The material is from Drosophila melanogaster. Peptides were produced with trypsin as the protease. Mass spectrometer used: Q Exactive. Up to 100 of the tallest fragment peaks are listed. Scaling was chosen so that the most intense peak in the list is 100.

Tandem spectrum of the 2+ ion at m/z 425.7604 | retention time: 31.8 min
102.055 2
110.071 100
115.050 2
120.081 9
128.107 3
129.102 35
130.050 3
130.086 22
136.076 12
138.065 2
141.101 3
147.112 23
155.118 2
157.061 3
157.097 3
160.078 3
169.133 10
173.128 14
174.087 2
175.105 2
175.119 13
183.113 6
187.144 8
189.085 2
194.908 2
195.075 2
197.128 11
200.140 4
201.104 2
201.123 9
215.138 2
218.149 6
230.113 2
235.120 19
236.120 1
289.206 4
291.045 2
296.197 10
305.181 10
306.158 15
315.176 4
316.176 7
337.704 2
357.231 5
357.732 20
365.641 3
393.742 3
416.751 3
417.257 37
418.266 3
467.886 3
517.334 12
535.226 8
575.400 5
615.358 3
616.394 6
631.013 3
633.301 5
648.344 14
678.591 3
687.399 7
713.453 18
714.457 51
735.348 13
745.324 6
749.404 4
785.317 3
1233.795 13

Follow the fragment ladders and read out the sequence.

The precursor ion (m/z 425.7604, charge 2+) has a neutral mass of 849.506 Da.

y ions read from the C-terminal end; the starting point is water plus a proton (19.018):
y1 147.112: +128.094 = K
y2 218.149: +71.037 = A
y3 305.181: +87.032 = S
y4 418.266: +113.085 = L/I
y5 517.334: +99.068 = V
y7 713.453: +196.119 = a gap consistent with P + V
The gap from the last y ion to the whole peptide (MH+) is 137.06, which corresponds to H

Sequence with mass gaps: H[gap 196.119]VLSAK. L = Leu or Ile.

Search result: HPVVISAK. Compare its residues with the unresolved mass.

PV weighs 196.121, for the gap of 196.119.
Its calculated mass is 849.507 Da, and the precursor gives 849.506.

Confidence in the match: 0.99
Peak annotations: 147.112 -> y1, 218.149 -> y2, 305.181 -> y3, 418.266 -> y4, 517.334 -> y5, 713.453 -> y7, 357.231 -> y7^2, 235.120 -> b2, 129.102 -> y1-H2O, 130.086 -> y1-NH3, 200.140 -> y2-H2O, 201.123 -> y2-NH3, 316.176 -> b3-H2O, 615.358 -> b6-H2O, 416.751 -> precursor-H2O^2, 296.197 -> int PVV, 110.071 -> imm. H